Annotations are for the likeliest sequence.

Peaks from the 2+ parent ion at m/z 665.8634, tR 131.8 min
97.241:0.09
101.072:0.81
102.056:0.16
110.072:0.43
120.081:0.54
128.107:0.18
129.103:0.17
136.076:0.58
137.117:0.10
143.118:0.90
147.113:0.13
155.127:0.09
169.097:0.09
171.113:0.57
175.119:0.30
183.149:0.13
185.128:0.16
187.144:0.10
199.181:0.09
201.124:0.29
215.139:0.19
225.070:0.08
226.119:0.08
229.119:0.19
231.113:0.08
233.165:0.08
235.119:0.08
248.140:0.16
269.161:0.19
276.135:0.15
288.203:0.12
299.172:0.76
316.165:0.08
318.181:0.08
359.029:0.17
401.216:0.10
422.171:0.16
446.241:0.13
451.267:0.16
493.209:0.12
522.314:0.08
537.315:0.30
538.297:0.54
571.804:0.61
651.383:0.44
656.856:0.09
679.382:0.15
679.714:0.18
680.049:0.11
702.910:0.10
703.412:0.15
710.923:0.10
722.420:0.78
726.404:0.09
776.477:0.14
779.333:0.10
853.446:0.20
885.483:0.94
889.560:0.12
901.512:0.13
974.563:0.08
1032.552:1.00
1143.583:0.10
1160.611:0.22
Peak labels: 1032.552 [y8], 885.483 [y7], 143.118 [a2], 101.072 [imm(Q)], 722.420 [y6], 299.172 [b3], 571.804 [y9-H2O(2+)], 136.076 [imm(Y)], 171.113 [b2], 120.081 [imm(F)], 538.297 [y4], 651.383 [y5], 175.119 [y1], 201.124 [int LS], 1160.611 [y9], 185.128 [int AL], 451.267 [y3], 248.140 [int QF-CO], 276.135 [int QF], 446.241 [b4], 288.203 [y2], 1143.583 [y9-NH3], 656.856 [parent-H2O(2+)]
Ranked matches:
1. GIQFYALSYIR | 99%
Modified residues: none
Formula: C64H95N15O16
Precursor mass error: +3.1 ppm
Matched intensity: 65%
Bond coverage: 9 of 10
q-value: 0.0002
Organism: Drosophila melanogaster
Neutral mass: 1329.712 Da

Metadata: The specimen is from Drosophila melanogaster. Sample details: strain: S2R+; material: cells; silac mix: Hakai knockdown (heavy) vs lacZ control knockdown (light), forward. The digesting enzyme was trypsin. Instrument = Q Exactive Plus; fragmentation = HCD.